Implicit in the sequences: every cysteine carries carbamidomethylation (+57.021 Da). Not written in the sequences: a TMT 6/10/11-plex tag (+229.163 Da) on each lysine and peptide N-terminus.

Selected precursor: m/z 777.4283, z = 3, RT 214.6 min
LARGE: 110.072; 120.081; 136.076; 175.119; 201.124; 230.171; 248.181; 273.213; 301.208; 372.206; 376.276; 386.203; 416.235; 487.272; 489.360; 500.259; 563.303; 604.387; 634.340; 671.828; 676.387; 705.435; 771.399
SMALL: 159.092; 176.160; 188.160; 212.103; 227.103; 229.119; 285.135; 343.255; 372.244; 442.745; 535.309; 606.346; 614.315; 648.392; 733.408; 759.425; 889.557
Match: AADFHIDLDDVAITDLK [firm, 99%]
Chemical formula: C99[13C]8H170N22[15N]2O33; Monoisotopic mass: 2329.2571 Da; Error: +2.6 ppm; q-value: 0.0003; Residues whose order the peaks leave open: L8-D9, A12-I13
Labelled peaks:
m/z 110.07: immonium H
m/z 120.08: immonium F
m/z 201.12: int(ID-CO)
m/z 229.12: int(ID)
m/z 230.17: whole tag
m/z 273.21: a(1)
m/z 285.14: int(FH)
m/z 301.21: b(1)
m/z 372.24: b(2)
m/z 376.28: y(1)
m/z 386.20: b(5)++
m/z 442.75: b(6)++
m/z 487.27: b(3)
m/z 489.36: y(2)
m/z 500.26: b(7)++
m/z 604.39: y(3)
m/z 606.35: a(4)
m/z 614.32: b(9)++
m/z 634.34: b(4)
m/z 671.83: b(10)++
m/z 705.44: y(4)
m/z 771.40: b(5)
m/z 889.56: y(6)

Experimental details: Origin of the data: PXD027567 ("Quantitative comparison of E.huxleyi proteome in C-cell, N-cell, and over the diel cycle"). Sample origin: Emiliania huxleyi. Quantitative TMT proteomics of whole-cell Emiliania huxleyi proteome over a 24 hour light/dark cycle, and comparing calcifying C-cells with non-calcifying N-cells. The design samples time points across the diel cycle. The proteins were cleaved with trypsin. Instrument used: Q Exactive HF. Fragmentation used: HCD.